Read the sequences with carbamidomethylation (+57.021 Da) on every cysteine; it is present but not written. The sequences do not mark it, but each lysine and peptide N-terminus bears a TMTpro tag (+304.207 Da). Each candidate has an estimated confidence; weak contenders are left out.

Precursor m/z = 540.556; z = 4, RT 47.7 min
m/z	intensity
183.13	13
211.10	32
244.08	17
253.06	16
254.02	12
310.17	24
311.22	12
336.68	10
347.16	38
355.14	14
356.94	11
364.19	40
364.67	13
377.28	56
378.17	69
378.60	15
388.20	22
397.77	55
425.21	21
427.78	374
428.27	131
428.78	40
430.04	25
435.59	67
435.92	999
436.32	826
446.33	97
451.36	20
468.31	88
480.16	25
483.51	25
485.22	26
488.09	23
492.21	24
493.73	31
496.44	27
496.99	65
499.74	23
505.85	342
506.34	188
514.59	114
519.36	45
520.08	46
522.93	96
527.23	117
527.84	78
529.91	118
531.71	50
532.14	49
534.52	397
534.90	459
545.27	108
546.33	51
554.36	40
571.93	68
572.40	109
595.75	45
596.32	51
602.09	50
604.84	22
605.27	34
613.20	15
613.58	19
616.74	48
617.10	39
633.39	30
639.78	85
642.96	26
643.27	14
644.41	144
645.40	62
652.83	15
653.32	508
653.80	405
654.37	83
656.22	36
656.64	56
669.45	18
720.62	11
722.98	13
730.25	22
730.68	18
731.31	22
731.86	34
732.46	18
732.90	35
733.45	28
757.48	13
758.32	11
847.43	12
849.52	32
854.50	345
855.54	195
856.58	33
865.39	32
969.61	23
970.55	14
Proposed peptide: ARPEASHHDPLVVVATR
Probability: 99%
Modified residues: only the fixed ones | Chemical formula: C88[13C]7H156N28[15N]2O27 | Monoisotopic mass: 2158.1932 Da | Backbone bonds with an ion: 6 of 16 | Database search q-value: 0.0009 | Source protein: Uncharacterized protein (KY5_6372, A0A291QHV7) | Position in protein: 298-314 | Observed mass: 2158.195 Da | Stretches of unproven order: A1-H8, P10-L11, A15-R17
Annotation: 435.92 is b9+++; 653.32 is b9++; 427.78 is y8++; 854.50 is y8+; 855.54 is y8+ isotope; 506.34 is b11+++; 644.41 is y6+; 527.23 is b7++ or y5-H2O+; 572.40 is b13+++; 545.27 is y5+; 446.33 is y4+; 468.31 is y13+++ or b10+++; 645.40 is y6+ isotope; 546.33 is y5+ isotope; 347.16 is y3+; 485.22 is y9++; 969.61 is y9+; 970.55 is y9+ isotope

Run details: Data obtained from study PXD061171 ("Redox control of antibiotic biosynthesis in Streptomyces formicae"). Taxon: Streptomyces formicae. Recorded for this sample: material: whole-cell biomass; medium: SFM agar; time: 5 days growth. Digestion enzyme: trypsin. Mass spectrometer Orbitrap Eclipse, fragmentation CID. Fragment tolerance: 0.5 m/z.